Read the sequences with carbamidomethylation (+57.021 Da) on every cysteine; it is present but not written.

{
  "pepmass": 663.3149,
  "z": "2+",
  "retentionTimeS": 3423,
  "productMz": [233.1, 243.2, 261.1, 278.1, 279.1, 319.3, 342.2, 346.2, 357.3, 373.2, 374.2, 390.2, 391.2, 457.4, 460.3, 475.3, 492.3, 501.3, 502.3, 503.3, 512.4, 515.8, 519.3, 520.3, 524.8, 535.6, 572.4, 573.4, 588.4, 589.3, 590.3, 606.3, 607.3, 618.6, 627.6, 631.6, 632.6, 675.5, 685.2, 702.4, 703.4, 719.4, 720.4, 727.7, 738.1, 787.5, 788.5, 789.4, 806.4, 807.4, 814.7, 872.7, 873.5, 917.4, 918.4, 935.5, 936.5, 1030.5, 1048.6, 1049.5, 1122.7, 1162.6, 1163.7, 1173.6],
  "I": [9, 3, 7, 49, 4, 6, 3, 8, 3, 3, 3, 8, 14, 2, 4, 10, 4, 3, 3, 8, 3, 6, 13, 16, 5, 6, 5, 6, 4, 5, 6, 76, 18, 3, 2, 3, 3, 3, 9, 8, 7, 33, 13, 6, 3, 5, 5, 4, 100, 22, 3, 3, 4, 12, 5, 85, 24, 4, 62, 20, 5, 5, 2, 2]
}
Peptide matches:
1) YNIESISEADGK - 99%
Elemental formula: C56H88N14O23
Precursor mass error: +0.4 ppm
Matched intensity: 78%
Backbone bonds with an ion: 9 of 11
Protein: Uncharacterized protein (mhp478, Q600H7)
Residues: 393-404
Protein's organism: Mesomycoplasma hyopneumoniae
Observed mass: 1324.615 Da
Residues the ladder does not order: Y1-N2, G11-K12
Annotated peaks: 261.1 [b(2)-NH3], 278.1 [b(2)], 319.3 [y(3)], 374.2 [b(3)-NH3], 390.2 [y(4)], 391.2 [b(3)], 492.3 [a(4)], 501.3 [y(5)-H2O], 503.3 [b(4)-NH3], 519.3 [y(5)], 520.3 [b(4)], 524.8 [y(10)++], 588.4 [y(6)-H2O], 590.3 [b(5)-NH3], 606.3 [y(6)], 607.3 [b(5)], 702.4 [b(6)-H2O], 719.4 [y(7)], 720.4 [b(6)], 788.5 [y(8)-H2O], 806.4 [y(8)], 917.4 [y(9)-H2O], 935.5 [y(9)], 936.5 [b(8)], 1030.5 [y(10)-H2O], 1048.6 [y(10)], 1049.5 [y(10) M+1], 1122.7 [b(10)]

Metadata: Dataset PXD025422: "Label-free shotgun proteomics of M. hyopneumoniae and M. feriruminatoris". The study's record names Mesomycoplasma hyopneumoniae 232 and Mycoplasma feriruminatoris. Conditions of this sample: strain: 232; material: cells; medium: Hayflick medium without glucose with 0.5% sodium pyruvate; time: 48 h growth. Digestion protease: trypsin. Instrument used: LTQ Orbitrap Velos. Fragmentation used: CID. Fragment tolerance: 0.5 m/z.